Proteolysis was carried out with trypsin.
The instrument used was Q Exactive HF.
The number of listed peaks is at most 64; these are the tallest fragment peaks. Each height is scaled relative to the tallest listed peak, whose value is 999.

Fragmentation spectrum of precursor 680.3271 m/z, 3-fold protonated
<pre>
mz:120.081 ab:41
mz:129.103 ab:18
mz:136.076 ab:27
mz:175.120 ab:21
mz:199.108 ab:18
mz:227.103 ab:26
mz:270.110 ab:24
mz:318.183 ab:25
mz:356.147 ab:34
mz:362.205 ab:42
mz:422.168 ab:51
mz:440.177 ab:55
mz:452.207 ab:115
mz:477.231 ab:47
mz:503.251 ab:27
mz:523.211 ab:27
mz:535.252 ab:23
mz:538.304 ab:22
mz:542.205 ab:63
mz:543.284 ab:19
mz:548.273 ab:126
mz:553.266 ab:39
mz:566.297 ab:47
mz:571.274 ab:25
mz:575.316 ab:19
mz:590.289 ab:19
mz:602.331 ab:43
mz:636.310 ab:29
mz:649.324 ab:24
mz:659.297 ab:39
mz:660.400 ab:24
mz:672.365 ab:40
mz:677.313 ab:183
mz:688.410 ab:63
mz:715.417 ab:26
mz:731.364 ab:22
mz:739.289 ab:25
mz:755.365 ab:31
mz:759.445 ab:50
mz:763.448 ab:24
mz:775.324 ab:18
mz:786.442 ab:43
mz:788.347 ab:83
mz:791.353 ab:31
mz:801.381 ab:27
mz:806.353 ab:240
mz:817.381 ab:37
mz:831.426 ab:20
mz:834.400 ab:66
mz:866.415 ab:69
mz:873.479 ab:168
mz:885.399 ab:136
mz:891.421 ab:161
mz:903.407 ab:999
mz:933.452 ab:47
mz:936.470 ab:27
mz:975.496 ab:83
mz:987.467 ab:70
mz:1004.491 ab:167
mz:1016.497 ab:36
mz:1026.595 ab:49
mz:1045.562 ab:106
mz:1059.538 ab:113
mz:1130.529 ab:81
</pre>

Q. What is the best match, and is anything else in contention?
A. LGFFTPDGSTLPEEADNTK
Probability: 0.99
Alternatives: none found

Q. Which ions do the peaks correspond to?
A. 362.205 = y3 | 477.231 = y4 | 548.273 = y5 | 677.313 = y6 | 806.353 = y7 | 903.407 = y8 | 452.207 = y8^2 | 1016.497 = y9 | 318.183 = b3 | 566.297 = b5 | 129.103 = y1-18 | 659.297 = y6-18 | 788.347 = y7-18 | 885.399 = y8-18 | 538.304 = a5 | 199.108 = int. TP | 227.103 = int. PE | 270.110 = int. PDG | 356.147 = int. PEE | 571.274 = int. PDGSTL | 120.081 = immonium F

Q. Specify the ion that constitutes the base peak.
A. It is y8 at m/z 903.407: the last 8 residues (PEEADNTK), charge 1+.

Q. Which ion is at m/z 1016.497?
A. The annotation at m/z 1016.497 is y9, which stands for the last 9 residues (LPEEADNTK), charge 1+.

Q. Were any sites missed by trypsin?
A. Zero missed sites.

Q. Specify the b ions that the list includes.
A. b3 and b5.